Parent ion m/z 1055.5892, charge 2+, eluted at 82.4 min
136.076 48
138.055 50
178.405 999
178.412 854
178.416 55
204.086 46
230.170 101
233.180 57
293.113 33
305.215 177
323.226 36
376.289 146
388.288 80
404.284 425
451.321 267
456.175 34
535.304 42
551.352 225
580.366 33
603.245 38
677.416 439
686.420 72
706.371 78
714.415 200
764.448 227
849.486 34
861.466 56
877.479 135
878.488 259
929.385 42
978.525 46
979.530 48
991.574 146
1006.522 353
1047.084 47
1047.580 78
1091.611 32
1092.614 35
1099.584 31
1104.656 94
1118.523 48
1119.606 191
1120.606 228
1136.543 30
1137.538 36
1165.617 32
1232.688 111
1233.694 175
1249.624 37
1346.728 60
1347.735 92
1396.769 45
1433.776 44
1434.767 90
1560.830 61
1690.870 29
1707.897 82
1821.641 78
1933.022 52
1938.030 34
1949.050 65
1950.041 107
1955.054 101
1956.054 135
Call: [+304.2071]-VFYYEILNSPEK[+304.2071]
Est. probability: 99%
Mods: a TMTpro tag on the N-terminus and a TMTpro tag on K12 | Precursor error: -0.2 ppm | Observed mass: 2109.164 Da | Specificity: one end was not made by the enzyme | Residues whose order the peaks leave open: none
Labelled peaks: imm Y (136.076); int. YE (293.113); whole tag (305.215); a(1) (376.289); b(1) (404.284); y(1) (451.321); int. YYE (456.175); b(2) (551.352); y(2) (580.366); int. FYYE (603.245); y(3) (677.416); a(3) (686.420); b(3) (714.415); y(4) (764.448); a(4) (849.486); y(5)-NH3 (861.466); b(4) (877.479); y(5) (878.488); a(5) (978.525); a(5) isotope (979.530); y(6) (991.574); b(5) (1006.522); p-NH3^2 (1047.084); p-NH3^2 isotope (1047.580); a(6) (1091.611); a(6) isotope (1092.614); y(7) (1104.656); b(6) (1119.606); b(6) isotope (1120.606); b(7) (1232.688); y(8) (1233.694); b(8) (1346.728); b(8) isotope (1347.735); y(9) (1396.769); b(9) (1433.776)

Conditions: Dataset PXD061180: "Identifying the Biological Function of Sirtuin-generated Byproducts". Species sampled: Homo sapiens. Sample conditions: strain: HCT116; material: cell lysate; extract: soluble fraction after 48-58 °C heat gradient; multiplexed treatments: water control, O-acetyl-ADP-ribose, ADP-ribose, nicotinamide, NAD, AMP (1 mM each). Protease for the digest: trypsin. MS2 spectra: HCD, acquired on Orbitrap Fusion Lumos.